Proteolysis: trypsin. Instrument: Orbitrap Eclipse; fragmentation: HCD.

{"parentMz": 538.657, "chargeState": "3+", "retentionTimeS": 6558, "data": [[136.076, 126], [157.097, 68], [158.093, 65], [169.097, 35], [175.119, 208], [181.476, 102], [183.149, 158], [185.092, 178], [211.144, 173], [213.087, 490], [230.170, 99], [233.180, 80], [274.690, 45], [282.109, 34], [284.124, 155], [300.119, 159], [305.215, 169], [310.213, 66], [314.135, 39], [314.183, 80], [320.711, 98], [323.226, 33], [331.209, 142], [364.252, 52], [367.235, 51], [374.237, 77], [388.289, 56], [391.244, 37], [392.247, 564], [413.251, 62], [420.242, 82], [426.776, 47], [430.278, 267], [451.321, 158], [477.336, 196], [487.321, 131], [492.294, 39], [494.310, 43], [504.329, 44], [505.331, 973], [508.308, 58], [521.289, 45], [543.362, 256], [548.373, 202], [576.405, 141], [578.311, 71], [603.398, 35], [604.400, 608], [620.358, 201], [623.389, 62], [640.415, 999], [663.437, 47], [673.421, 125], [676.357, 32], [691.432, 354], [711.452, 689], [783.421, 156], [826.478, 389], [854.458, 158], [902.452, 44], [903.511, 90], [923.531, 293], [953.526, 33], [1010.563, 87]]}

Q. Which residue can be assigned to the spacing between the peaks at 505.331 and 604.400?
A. A residue mass of 99.068, that of valine (V), matches the observed gap of 99.069.

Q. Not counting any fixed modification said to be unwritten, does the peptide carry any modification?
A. Yes, as follows: a TMTpro tag on the N-terminus.

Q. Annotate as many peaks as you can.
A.
y1 +R	175.119
y3 +GV	331.209
y4 +V	430.278
y5 +L	543.362
y6 +P	640.415
y6++	320.711
y7 +A	711.452
y8 +D	826.478
y9 +P	923.531
y10 +S	1010.563
b1 +(tmtpro)-S	392.247
b2 +L	505.331
b3 +V	604.400
b4 +S	691.432
b6 +PD	903.511
y1-NH3	158.093
y3-NH3	314.183
y4-NH3	413.251
y6-NH3	623.389
b2-H2O	487.321
b4-H2O	673.421
a1	364.252
a2	477.336
a3	576.405
a4	663.437
int. VG	157.097
int. AP	169.097
int. PL-CO	183.149
int. SP	185.092
int. PL	211.144
int. PD	213.087
int. SPD-H2O	282.109
int. PDA	284.124
int. SPD	300.119
int. PLV	310.213
int. PLVG	367.235
cleaved tag	305.215

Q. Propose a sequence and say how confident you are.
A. (tmtpro)-SLVSPDAPLVGVR
Certainty: secure, 99%

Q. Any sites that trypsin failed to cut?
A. Zero missed sites.